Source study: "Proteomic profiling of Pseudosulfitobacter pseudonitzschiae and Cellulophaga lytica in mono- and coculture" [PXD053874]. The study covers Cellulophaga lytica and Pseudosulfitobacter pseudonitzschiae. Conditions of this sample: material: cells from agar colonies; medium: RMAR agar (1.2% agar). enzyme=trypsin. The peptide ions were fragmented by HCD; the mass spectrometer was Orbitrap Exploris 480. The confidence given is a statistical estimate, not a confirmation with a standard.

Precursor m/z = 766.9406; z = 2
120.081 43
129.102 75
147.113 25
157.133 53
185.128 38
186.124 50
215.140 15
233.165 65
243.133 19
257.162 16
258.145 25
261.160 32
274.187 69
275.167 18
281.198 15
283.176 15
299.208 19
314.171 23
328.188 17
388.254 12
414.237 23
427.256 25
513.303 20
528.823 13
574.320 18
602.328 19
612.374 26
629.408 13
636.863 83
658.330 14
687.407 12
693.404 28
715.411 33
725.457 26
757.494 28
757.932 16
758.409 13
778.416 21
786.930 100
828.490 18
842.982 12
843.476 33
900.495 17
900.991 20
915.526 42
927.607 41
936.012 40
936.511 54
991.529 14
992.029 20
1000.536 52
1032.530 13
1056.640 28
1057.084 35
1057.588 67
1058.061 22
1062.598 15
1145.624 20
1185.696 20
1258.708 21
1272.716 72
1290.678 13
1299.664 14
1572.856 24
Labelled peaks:
y1 +K	147.11
y2 +Q	275.17
y3 +L	388.25
y5 +QL	629.41
y6 +K	757.49
y8 +GI	927.61
y9 +E	1056.64
y9++	528.82
y10 +E	1185.70
y11 +S	1272.72
y11++	636.86
y12++ +L	693.40
b2 +FL	261.16
b9	1032.53
b10 +L	1145.62
b11 +L	1258.71
y1-H2O	129.10
y2-H2O	257.16
y2-NH3	258.15
y5-NH3	612.37
a2	233.17
prec-H2O++	757.93
imm. F	120.08
Likeliest peptide: FLSEEGIKQLLQK (confidence 99%)
Elemental formula: C70H117N17O21 | Theoretical neutral mass: 1531.8610 Da | Mass error: +3.7 ppm | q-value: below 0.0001 | Species: Cellulophaga lytica | Measured neutral mass: 1531.867 Da
Looks chimeric with: GKIDVVIPGKNNFSILNVDVR [z=3] - b2 186.12, y2 274.19, b3 299.21, b4 414.24, b5 513.30, y5 602.33, y6 715.41, b7 725.46, y7 828.49, y8 915.53, y9 1062.60, y11 1290.68, y14 1572.86